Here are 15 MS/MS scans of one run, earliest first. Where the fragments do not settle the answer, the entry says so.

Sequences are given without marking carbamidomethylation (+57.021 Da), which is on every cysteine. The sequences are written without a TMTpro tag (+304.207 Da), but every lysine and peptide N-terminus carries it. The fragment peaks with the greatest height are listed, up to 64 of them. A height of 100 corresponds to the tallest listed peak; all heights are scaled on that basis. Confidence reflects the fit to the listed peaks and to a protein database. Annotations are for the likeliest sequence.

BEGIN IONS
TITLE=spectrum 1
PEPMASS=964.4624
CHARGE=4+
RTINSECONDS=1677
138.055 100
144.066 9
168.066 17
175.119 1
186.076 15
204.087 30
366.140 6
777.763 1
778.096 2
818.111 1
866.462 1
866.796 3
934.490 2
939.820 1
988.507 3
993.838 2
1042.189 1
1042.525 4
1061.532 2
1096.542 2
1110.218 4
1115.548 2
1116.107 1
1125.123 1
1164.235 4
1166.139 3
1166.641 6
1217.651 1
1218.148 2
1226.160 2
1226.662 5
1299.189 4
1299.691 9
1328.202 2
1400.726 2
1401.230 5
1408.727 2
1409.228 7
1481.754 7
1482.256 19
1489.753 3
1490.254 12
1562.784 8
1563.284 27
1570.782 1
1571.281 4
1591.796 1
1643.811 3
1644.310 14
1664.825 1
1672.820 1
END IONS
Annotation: nothing assigned
Match: unidentified

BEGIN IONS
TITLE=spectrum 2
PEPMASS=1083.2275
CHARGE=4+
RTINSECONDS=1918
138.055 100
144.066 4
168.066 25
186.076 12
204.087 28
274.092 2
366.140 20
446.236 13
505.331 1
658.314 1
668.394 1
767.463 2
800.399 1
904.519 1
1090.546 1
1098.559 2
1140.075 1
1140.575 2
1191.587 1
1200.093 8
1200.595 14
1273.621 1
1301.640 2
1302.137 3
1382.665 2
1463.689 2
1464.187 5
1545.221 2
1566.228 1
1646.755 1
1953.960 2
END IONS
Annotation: 446.236 y4, 658.314 y6 +PD, 505.331 b2 +TV, 668.394 b3 +Y, 767.463 b4 +V, 904.519 b5 +H, 138.055 oxonium HexNAc fragment, 144.066 oxonium HexNAc fragment, 168.066 oxonium HexNAc-2H2O, 186.076 oxonium HexNAc-H2O, 204.087 oxonium HexNAc, 366.140 oxonium HexHexNAc, 800.399 Y1+++, 1098.559 Y0++, 1200.093 Y1++, 1301.640 Y2++, 1382.665 Y3++, 1463.689 Y4++, 1200.595 Y1++ isotope, 1302.137 Y2++ isotope, 1464.187 Y4++ isotope
Match: TVYVHANQTGYPDPSSR, glycosylated (about 2134 Da of glycan, composition uncertain), 90%

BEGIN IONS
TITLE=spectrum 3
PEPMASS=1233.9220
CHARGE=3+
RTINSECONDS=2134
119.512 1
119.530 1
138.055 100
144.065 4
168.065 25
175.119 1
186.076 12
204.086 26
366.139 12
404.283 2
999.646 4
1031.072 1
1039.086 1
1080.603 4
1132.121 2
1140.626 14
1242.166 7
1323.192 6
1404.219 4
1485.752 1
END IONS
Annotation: 175.119 y1 +R, 404.283 b1 +V, 999.646 b3 +YK, 138.055 oxonium HexNAc fragment, 144.065 oxonium HexNAc fragment, 168.065 oxonium HexNAc-2H2O, 186.076 oxonium HexNAc-H2O, 204.086 oxonium HexNAc, 366.139 oxonium HexHexNAc, 1039.086 Y0++, 1140.626 Y1++, 1242.166 Y2++, 1323.192 Y3++, 1404.219 Y4++
Match: VYKPSAGN(HexNAc4Hex5)NSLYR, 90%

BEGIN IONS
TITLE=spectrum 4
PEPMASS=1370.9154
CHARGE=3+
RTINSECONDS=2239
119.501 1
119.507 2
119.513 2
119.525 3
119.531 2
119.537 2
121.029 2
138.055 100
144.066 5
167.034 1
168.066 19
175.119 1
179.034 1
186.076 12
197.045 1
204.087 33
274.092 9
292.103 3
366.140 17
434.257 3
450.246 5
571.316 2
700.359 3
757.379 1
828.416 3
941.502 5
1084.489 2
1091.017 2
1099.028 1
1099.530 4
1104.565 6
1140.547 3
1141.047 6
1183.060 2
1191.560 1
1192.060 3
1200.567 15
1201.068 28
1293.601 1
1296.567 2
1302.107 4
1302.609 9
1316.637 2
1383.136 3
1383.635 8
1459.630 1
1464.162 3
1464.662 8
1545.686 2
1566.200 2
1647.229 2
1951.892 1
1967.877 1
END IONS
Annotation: 175.119 y1 +R, 450.246 y3 +FQ, 434.257 b1 +E, 571.316 b2 +H, 700.359 b3 +E, 757.379 b4 +G, 828.416 b5 +A, 941.502 b6 +I, 1104.565 b7 +Y, 1316.637 b9 +PD, 138.055 oxonium HexNAc fragment, 144.066 oxonium HexNAc fragment, 168.066 oxonium HexNAc-2H2O, 186.076 oxonium HexNAc-H2O, 204.087 oxonium HexNAc, 274.092 oxonium NeuAc-H2O, 292.103 oxonium NeuAc, 366.140 oxonium HexHexNAc, 1099.028 Y0++, 1200.567 Y1++, 1302.107 Y2++, 1383.136 Y3++, 1464.162 Y4++, 1201.068 Y1++ isotope, 1302.609 Y2++ isotope, 1383.635 Y3++ isotope, 1464.662 Y4++ isotope
Match: EHEGAIYPDN(HexNAc4Hex5NeuAc1)TTDFQR, 90%

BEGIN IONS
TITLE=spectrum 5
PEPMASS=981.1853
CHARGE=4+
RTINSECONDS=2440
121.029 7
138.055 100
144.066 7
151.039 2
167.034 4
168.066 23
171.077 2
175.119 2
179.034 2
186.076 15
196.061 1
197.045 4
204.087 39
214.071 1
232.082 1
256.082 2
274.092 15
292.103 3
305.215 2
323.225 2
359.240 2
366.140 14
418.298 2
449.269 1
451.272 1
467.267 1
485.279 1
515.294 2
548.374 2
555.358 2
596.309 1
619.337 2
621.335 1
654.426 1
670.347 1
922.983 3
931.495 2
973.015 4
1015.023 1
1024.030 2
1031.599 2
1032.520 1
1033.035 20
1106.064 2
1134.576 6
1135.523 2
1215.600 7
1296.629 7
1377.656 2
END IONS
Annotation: 175.119 y1 +R, 359.240 y3 +AL, 418.298 b1 +L, 555.358 b2 +H, 654.426 b3 +V, 138.055 oxonium HexNAc fragment, 144.066 oxonium HexNAc fragment, 168.066 oxonium HexNAc-2H2O, 186.076 oxonium HexNAc-H2O, 204.087 oxonium HexNAc, 274.092 oxonium NeuAc-H2O, 292.103 oxonium NeuAc, 366.140 oxonium HexHexNAc, 621.335 Y0+++, 931.495 Y0++, 1033.035 Y1++, 1106.064 Y1+Fuc++, 1134.576 Y2++, 1215.600 Y3++, 1296.629 Y4++, 1377.656 Y5++, 305.215 intact tag
Match: LHVGNYN(HexNAc4Hex5Fuc1NeuAc1)GTAGDALR, 90%

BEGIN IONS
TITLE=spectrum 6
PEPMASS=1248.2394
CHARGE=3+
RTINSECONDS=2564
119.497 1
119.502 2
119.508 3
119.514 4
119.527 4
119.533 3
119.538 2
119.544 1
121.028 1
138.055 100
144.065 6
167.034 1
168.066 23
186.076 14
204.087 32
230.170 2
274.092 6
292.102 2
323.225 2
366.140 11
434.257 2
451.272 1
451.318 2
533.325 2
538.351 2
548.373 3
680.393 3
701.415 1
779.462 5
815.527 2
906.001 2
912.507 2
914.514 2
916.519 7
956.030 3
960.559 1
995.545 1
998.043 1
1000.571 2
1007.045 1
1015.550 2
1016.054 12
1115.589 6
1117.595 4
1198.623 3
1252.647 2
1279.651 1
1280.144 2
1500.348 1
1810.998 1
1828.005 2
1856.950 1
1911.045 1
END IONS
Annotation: 451.318 y1 +K, 538.351 y2 +S, 701.415 y3 +Y, 912.507 y5 +PN, 434.257 b1 +E, 533.325 b2 +V, 680.393 b3 +F, 779.462 b4 +V, 916.519 b5 +H, 138.055 oxonium HexNAc fragment, 144.065 oxonium HexNAc fragment, 168.066 oxonium HexNAc-2H2O, 186.076 oxonium HexNAc-H2O, 204.087 oxonium HexNAc, 274.092 oxonium NeuAc-H2O, 292.102 oxonium NeuAc, 366.140 oxonium HexHexNAc, 914.514 Y0++, 1016.054 Y1++, 1117.595 Y2++, 1198.623 Y3++, 1279.651 Y4++, 1280.144 Y4++ isotope
Match: EVFVHPN(HexNAc4Hex5NeuAc1)YSK with an M+1 precursor, 90%

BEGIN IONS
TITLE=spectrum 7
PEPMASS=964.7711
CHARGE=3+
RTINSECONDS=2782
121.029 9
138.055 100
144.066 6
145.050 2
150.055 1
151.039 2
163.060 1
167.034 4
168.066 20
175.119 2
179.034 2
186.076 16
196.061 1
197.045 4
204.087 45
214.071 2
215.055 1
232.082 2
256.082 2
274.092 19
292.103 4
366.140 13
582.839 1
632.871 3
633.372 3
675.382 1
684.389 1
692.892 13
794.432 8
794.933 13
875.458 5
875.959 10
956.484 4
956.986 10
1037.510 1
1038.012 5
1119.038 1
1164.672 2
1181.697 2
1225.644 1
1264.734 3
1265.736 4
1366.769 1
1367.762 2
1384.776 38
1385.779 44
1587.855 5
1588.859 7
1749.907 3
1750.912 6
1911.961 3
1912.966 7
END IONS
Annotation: nothing assigned
Match: not identified

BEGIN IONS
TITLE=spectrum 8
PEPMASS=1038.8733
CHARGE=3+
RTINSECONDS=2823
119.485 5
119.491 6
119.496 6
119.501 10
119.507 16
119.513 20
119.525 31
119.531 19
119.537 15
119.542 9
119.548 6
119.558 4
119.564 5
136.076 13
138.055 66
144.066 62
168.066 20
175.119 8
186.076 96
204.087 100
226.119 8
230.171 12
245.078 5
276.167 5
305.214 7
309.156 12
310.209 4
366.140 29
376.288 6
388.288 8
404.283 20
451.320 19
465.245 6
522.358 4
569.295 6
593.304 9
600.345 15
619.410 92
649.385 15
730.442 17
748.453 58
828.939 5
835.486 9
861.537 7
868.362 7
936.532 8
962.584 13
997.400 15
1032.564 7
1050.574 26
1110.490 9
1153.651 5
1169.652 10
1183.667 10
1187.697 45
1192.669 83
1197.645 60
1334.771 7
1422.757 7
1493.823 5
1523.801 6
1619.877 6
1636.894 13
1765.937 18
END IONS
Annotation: 451.320 y1 +K, 522.358 y2 +A, 619.410 y3 +P, 310.209 y3++, 861.537 y5 +IE, 962.584 y6 +T, 1187.697 y8 +PQ, 1334.771 y9 +F, 404.283 b1 +V, 649.385 b4 +SGT, 748.453 b5 +V, 835.486 b6 +S, 936.532 b7 +T, 1050.574 b8 +N, 1197.645 b9 +F, 1422.757 b11 +PQ, 1523.801 b12 +T, 1636.894 b13 +I, 1765.937 b14 +E, 730.442 b5-H2O, 1032.564 b8-H2O, 376.288 a1, 1169.652 a9, 138.055 oxonium HexNAc fragment, 144.066 oxonium HexNAc fragment, 168.066 oxonium HexNAc-2H2O, 186.076 oxonium HexNAc-H2O, 204.087 oxonium HexNAc, 366.140 oxonium HexHexNAc, 1192.669 Y0++, 226.119 internal PQ, 569.295 internal PQTIE, 305.214 intact tag
Match: VSGTVSTNFPQTIEPAK, carrying O-linked sugar of composition HexNAc2Hex2 (+730.264 Da) at an undetermined site, 90%

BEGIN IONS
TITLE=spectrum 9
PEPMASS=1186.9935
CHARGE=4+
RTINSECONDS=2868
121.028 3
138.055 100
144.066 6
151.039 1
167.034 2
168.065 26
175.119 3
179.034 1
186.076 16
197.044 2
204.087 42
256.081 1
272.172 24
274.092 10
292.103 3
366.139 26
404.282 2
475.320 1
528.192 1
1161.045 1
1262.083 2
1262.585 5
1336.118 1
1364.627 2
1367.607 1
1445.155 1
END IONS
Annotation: nothing assigned
Match: unassigned

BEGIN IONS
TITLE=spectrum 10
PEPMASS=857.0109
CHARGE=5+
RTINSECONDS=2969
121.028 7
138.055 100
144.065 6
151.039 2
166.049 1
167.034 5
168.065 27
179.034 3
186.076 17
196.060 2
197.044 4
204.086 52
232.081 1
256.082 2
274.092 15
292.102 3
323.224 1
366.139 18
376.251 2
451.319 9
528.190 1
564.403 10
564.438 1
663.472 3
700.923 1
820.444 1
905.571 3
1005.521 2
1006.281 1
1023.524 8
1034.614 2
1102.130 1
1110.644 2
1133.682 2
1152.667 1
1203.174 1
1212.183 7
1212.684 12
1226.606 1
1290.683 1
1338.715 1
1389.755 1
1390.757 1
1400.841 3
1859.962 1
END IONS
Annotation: 451.319 y1 +K, 564.403 y2 +L, 663.472 y3 +V, 905.571 y6 +GGQ, 1034.614 y7 +E, 1133.682 y8 +V, 1400.841 y11 +PGI, 700.923 y11++, 376.251 b1 +A, 820.444 b5, 138.055 oxonium HexNAc fragment, 144.065 oxonium HexNAc fragment, 168.065 oxonium HexNAc-2H2O, 186.076 oxonium HexNAc-H2O, 204.086 oxonium HexNAc, 366.139 oxonium HexHexNAc, 528.190 oxonium Hex2HexNAc, 1110.644 Y0++, 1212.183 Y1++, 1212.684 Y1++ isotope
Match: ANTTQPGIVEGGQVLK with an N-glycan of about 2061 Da, composition not settled, 90%

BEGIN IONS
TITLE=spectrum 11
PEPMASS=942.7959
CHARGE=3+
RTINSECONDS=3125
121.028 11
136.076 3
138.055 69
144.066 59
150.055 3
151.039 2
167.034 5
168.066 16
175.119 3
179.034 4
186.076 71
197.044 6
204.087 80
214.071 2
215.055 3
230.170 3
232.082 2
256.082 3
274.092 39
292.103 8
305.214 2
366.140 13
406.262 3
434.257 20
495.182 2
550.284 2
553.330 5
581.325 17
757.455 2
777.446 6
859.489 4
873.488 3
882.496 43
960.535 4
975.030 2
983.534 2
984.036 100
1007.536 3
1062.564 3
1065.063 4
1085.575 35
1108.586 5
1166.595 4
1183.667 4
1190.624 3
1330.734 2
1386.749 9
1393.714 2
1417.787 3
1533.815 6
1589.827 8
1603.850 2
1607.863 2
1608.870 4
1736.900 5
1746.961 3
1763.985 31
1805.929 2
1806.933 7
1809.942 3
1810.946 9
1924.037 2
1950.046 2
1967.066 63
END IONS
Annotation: 175.119 y1 +R, 757.455 y7, 1183.667 y11, 1330.734 y12 +F, 434.257 b1 +E, 581.325 b2 +F, 777.446 b4 +PV, 1007.536 b6 +TE, 1108.586 b7 +T, 1417.787 b10 +PLV, 406.262 a1, 553.330 a2, 138.055 oxonium HexNAc fragment, 144.066 oxonium HexNAc fragment, 168.066 oxonium HexNAc-2H2O, 186.076 oxonium HexNAc-H2O, 204.087 oxonium HexNAc, 274.092 oxonium NeuAc-H2O, 292.103 oxonium NeuAc, 366.140 oxonium HexHexNAc, 882.496 Y0++, 984.036 Y1++, 1763.985 Y0, 1967.066 Y1, 305.214 intact tag
Match: EFPVTETPLVTAR + O-linked sugar of composition HexNAc3Hex1NeuAc1 (+1062.386 Da) (site open), 90%

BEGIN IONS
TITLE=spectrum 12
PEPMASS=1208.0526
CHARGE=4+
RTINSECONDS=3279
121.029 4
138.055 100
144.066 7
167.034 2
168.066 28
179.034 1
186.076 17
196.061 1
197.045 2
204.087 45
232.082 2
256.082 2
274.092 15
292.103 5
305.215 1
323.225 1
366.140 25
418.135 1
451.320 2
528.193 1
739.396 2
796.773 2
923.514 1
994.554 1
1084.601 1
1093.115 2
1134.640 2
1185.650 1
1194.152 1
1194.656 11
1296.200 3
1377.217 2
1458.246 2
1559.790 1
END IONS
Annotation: 451.320 y1 +K, 739.396 b4, 923.514 b6 +LA, 994.554 b7 +A, 138.055 oxonium HexNAc fragment, 144.066 oxonium HexNAc fragment, 168.066 oxonium HexNAc-2H2O, 186.076 oxonium HexNAc-H2O, 204.087 oxonium HexNAc, 274.092 oxonium NeuAc-H2O, 292.103 oxonium NeuAc, 366.140 oxonium HexHexNAc, 528.193 oxonium Hex2HexNAc, 796.773 Y1+++, 1093.115 Y0++, 1194.656 Y1++, 1296.200 Y2++, 1377.217 Y3++, 1458.246 Y4++, 305.215 intact tag
Match: TFADLAAHN(HexNAc6Hex7NeuAc1)QTFLK, 90%

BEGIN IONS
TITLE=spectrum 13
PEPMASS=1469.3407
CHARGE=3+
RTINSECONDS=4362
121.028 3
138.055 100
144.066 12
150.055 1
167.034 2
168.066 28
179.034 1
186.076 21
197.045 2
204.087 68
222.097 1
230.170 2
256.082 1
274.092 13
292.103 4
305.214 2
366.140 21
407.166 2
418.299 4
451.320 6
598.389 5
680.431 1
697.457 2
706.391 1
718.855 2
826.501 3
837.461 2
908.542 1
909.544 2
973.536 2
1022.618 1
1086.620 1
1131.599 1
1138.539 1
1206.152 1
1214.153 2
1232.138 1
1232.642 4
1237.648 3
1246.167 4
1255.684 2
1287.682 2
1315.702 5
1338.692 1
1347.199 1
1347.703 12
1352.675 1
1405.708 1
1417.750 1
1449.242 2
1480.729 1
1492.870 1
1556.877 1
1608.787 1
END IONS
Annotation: 451.320 y1 +K, 598.389 y2 +F, 697.457 y3 +V, 826.501 y4 +E, 973.536 y5 +M(ox), 1086.620 y6 +L, 1556.877 y10, 418.299 b1 +L, 706.391 b4 +GAC, 1405.708 b10, 680.431 y3-NH3, 909.544 y5-CH4SO, 1022.618 y6-CH4SO, 1492.870 y10-CH4SO, 138.055 oxonium HexNAc fragment, 144.066 oxonium HexNAc fragment, 168.066 oxonium HexNAc-2H2O, 186.076 oxonium HexNAc-H2O, 204.087 oxonium HexNAc, 274.092 oxonium NeuAc-H2O, 292.103 oxonium NeuAc, 366.140 oxonium HexHexNAc, 1246.167 Y0++, 1347.703 Y1++, 1449.242 Y2++, 305.214 intact tag
Match: LGACN(HexNAc4Hex5NeuAc1)DTLQQLM(ox)EVFK with an M+1 precursor, 90%

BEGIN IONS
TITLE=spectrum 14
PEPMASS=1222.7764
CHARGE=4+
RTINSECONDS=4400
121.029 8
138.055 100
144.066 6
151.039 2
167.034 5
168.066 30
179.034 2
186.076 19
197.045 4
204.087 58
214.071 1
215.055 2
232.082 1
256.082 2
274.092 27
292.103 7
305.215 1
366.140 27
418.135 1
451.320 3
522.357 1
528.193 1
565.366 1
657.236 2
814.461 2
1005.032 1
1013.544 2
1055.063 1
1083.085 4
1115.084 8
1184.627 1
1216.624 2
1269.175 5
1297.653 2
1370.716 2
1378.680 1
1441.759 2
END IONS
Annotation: 451.320 y1 +K, 522.357 y2 +A, 814.461 y4 +YE, 565.366 b2 +FL, 138.055 oxonium HexNAc fragment, 144.066 oxonium HexNAc fragment, 168.066 oxonium HexNAc-2H2O, 186.076 oxonium HexNAc-H2O, 204.087 oxonium HexNAc, 274.092 oxonium NeuAc-H2O, 292.103 oxonium NeuAc, 366.140 oxonium HexHexNAc, 528.193 oxonium Hex2HexNAc, 657.236 oxonium HexHexNAcNeuAc, 1013.544 Y0++, 1115.084 Y1++, 1216.624 Y2++, 1297.653 Y3++, 1378.680 Y4++, 305.215 intact tag
Match: FLN(HexNAc5Hex6NeuAc3)DTM(ox)AVYEAK with an M+1 precursor, 90%

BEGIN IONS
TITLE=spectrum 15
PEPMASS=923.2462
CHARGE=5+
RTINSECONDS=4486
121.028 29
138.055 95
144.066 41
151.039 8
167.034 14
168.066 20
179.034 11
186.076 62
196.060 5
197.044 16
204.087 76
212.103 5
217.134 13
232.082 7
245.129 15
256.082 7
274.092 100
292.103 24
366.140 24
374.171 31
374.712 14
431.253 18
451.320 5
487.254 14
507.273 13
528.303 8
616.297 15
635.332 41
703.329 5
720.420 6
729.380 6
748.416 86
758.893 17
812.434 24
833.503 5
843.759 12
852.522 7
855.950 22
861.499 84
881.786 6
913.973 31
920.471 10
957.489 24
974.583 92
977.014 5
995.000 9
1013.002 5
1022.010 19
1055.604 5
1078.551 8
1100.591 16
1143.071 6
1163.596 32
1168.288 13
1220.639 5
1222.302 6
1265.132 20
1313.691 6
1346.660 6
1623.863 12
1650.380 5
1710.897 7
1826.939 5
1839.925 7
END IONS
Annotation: 451.320 y1 +K, 852.522 y5, 1313.691 y10, 1623.863 y13 +PNV, 812.434 y13++, 1710.897 y14 +S, 855.950 y14++, 1839.925 y15 +E, 920.471 y15++, 977.014 y16++ +L, 1163.596 y19++ +PFE, 507.273 b2 +SD, 635.332 b3 +Q, 748.416 b4 +L, 861.499 b5 +I, 974.583 b6 +L, 720.420 a4, 833.503 a5, 138.055 oxonium HexNAc fragment, 144.066 oxonium HexNAc fragment, 168.066 oxonium HexNAc-2H2O, 186.076 oxonium HexNAc-H2O, 204.087 oxonium HexNAc, 274.092 oxonium NeuAc-H2O, 292.103 oxonium NeuAc, 366.140 oxonium HexHexNAc, 1100.591 Y0+++, 1168.288 Y1+++, 1650.380 Y0++, 212.103 internal PN, 217.134 internal PF-CO, 245.129 internal PF, 374.171 internal PFE, 487.254 internal LPFE, 616.297 internal PFELE, 703.329 internal PFELES
Match: SDQLILPFELESPNVATSSDSGTRK and O-linked sugar of composition HexNAc2Hex2NeuAc2 (+1312.455 Da), position not fixed by the fragments, 90%

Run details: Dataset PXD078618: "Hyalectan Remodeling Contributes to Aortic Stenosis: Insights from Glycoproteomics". The sample derives from Homo sapiens. The sample: material: aortic valve leaflet; extract: guanidine HCl extract, glycopeptide enriched (HILIC-Z); multiplexed groups: control valve, noncalcified and calcified regions of diseased valve, pooled reference. The digest was prepared with trypsin. Fragmentation: HCD; instrument: Orbitrap Ascend.